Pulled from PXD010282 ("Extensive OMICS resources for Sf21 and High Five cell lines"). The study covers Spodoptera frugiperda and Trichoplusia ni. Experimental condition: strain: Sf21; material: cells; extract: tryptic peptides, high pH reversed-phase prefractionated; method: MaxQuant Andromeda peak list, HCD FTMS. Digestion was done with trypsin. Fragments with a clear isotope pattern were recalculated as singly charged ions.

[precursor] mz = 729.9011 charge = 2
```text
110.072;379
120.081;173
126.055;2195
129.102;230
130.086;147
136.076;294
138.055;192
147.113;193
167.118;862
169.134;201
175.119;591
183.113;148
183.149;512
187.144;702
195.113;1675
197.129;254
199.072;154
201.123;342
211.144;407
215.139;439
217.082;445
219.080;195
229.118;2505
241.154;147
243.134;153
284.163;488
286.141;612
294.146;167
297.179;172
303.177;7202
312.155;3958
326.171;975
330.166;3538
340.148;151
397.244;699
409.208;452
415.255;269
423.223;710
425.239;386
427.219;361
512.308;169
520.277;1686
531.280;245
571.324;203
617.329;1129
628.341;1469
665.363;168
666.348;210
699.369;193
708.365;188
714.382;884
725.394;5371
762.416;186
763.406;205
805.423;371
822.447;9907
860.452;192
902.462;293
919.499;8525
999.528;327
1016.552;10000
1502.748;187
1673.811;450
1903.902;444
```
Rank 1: LDTLPPPPPLDQR
Confidence: 99%
Formula: C66H107N17O20; Calculated mass: 1457.7878 Da; Share of listed intensity explained: 85%; Bond coverage: 9 of 12; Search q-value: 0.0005; Neutral mass: 1457.788 Da; Order taken from the database: L1-D2, P9-D11
Peaks accounted for:
  167.118 int. PP-CO
  175.119 y1
  183.149 int. LP-CO
  187.144 int. TL-CO
  195.113 int. PP
  197.129 int. TL-H2O
  199.072 int. DT-H2O
  201.123 a2
  211.144 int. LP
  215.139 int. TL
  217.082 int. DT
  229.118 b2
  303.177 y2
  312.155 b3-H2O
  326.171 int. PLD
  330.166 b3
  423.223 int. PPLD
  425.239 b4-H2O
  427.219 int. DTLP
  520.277 int. PPPLD
  617.329 int. PPPPLD
  628.341 y5
  708.365 y6-NH3
  725.394 y6
  805.423 y7-NH3
  822.447 y7
  919.499 y8
  999.528 y9-NH3
  1016.552 y9